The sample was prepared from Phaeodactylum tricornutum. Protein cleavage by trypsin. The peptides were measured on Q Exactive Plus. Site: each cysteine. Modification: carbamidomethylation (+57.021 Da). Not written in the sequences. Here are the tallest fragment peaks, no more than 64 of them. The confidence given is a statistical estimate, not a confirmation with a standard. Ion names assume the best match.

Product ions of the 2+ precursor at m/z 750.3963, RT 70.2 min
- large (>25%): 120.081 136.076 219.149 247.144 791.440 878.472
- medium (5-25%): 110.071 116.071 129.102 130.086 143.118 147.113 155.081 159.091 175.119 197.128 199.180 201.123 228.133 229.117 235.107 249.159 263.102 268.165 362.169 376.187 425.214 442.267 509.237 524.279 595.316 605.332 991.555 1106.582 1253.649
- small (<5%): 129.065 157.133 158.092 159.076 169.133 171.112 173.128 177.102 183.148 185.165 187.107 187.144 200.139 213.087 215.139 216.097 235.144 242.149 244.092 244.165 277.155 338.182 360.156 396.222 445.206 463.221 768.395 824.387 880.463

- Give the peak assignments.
  120.081 = F immonium, 136.076 = Y immonium, 143.118 = internal-VA-28, 158.092 = y1-17, 169.133 = internal-PV-28, 171.112 = internal-VA, 173.128 = internal-LS-28, 175.119 = y1, 187.107 = internal-VS, 197.128 = internal-PV, 201.123 = internal-LS, 219.149 = a2, 229.117 = internal-DL, 235.107 = internal-FD-28, 247.144 = b2, 263.102 = internal-FD, 268.165 = internal-PVA, 338.182 = y2, 362.169 = internal-VFD, 376.187 = internal-FDL, 396.222 = y7^2+, 425.214 = y3, 463.221 = internal-FDLS, 509.237 = b4, 524.279 = y4, 595.316 = y5, 791.440 = y7, 878.472 = y8, 991.555 = y9, 1106.582 = y10, 1253.649 = y11

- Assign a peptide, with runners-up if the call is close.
  FVFDLSPVAVSYR (secure, 99%)

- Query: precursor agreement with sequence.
  Theoretical m/z 750.3983; mass error -2.6 ppm.